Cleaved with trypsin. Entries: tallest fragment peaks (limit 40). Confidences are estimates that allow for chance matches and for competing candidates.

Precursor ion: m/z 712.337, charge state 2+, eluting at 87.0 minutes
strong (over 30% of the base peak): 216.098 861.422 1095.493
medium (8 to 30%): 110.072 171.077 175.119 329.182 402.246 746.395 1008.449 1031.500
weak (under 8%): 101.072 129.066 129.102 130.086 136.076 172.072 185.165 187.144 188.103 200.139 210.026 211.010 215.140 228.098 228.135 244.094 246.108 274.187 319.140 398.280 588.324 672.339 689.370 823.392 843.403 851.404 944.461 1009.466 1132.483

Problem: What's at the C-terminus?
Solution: Arginine, written R.

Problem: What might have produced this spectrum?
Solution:
1. TNLSM[+15.9949]N[+0.9840]GTWQVR - 99%

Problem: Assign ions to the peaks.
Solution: y1+ +R at 175.119, y2+ +V at 274.187, y3+ +Q at 402.246, y4+ +W at 588.324, y5+ +T at 689.370, y6+ +G at 746.395, y7+ +N[+0.9840] at 861.422, y8+ +M[+15.9949] at 1008.449, y9+ +S at 1095.493, b2+ +TN at 216.098, b3+ +L at 329.182, y7-H2O+ at 843.403, y8-CH4SO+ at 944.461, b10-H2O+ at 1132.483, a2+ at 188.103, int NL-CO at 200.139, int NL at 228.135, immonium Q at 101.072

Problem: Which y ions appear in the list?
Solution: y1, y2, y3, y4, y5, y6, y7, y8 and y9.

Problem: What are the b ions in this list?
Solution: b2 and b3.

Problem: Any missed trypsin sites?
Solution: No, none.

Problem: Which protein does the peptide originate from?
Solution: Copper resistance determinant CrdA (crdA, A0ABD7CEE9, Helicobacter pylori), residues 95 to 106; it is shared, with other genes numbering 16.